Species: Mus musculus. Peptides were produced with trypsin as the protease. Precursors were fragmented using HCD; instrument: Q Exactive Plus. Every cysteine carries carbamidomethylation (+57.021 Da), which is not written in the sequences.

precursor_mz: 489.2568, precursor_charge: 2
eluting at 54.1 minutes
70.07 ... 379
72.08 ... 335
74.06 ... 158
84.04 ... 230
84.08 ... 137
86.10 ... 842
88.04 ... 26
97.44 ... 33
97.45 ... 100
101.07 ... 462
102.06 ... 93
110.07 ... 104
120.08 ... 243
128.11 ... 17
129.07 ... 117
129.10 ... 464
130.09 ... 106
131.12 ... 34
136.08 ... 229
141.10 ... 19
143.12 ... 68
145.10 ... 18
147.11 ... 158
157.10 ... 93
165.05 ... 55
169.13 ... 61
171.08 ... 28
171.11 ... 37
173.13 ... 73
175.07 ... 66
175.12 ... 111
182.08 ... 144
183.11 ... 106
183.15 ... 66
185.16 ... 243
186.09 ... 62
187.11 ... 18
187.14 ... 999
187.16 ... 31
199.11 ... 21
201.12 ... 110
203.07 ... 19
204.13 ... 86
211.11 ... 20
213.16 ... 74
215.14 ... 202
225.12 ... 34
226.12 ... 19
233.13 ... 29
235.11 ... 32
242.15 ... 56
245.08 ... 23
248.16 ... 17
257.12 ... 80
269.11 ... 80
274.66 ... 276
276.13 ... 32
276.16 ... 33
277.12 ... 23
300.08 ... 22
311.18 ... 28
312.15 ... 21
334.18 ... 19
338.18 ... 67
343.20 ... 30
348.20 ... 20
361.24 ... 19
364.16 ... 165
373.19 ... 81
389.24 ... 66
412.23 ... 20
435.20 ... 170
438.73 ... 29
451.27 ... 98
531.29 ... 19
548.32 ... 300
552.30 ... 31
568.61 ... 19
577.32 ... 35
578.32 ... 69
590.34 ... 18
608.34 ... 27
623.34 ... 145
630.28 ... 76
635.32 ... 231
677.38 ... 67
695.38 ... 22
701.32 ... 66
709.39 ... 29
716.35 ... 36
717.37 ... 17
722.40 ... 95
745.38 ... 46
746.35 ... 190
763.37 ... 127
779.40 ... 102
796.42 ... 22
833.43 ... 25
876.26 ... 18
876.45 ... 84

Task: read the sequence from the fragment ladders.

The precursor at m/z 489.2568, charge 2+, has a neutral mass of 976.499 Da.

y series, reading in from the C-terminus, initial value water plus a proton (19.018):
y1 147.11: +128.09 = K
y2 204.13: +57.02 = G
y3 364.16: +160.03 = C(+57.02)
y4 435.20: +71.04 = A
y6 635.32: +200.12 = possibly L/I + S, or T + V (order not shown)
y7 763.37: +128.05 = Q
y8 876.45: +113.08 = L/I
Interval from the last y ion to the full peptide (MH+): 101.06 = T

Stepping through the b ions from the N-terminus, beginning from a proton (1.007):
b2 215.14: +214.13 = possibly L/I + T (order not shown)
b3 343.20: +128.06 = Q

These singly charged ions give only part of the sequence: TLQ<200.12>ACGK. Read L as L or I.

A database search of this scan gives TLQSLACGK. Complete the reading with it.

- SL: calculated 200.116, observed 200.12
Peptide mass: 976.501 Da (calculated).

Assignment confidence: 99%
Marked peaks:
a2+: 187.14
L/I immonium: 86.10
y1-H2O+: 129.10
Q immonium: 101.07
y6+: 635.32
Q-NH3 immonium: 84.04
b2+: 215.14
y7-NH3+: 746.35
y4+: 435.20
y3+: 364.16
y1+: 147.11
a1+: 74.06
K-NH3 immonium: 84.08
y7+: 763.37
y1-NH3+: 130.09
y2+: 204.13
y8+: 876.45
y7-H2O++: 373.19
y7-H2O+: 745.38
b3+: 343.20
y8++: 438.73
y2-NH3+: 187.11
Likely interfering peptide: AGQVAYLEK (2+), giving b2+ 129.07, b3+ 257.12, y2+ 276.16, y3+ 389.24, y4+ 552.30, y5+ 623.34, y6+ 722.40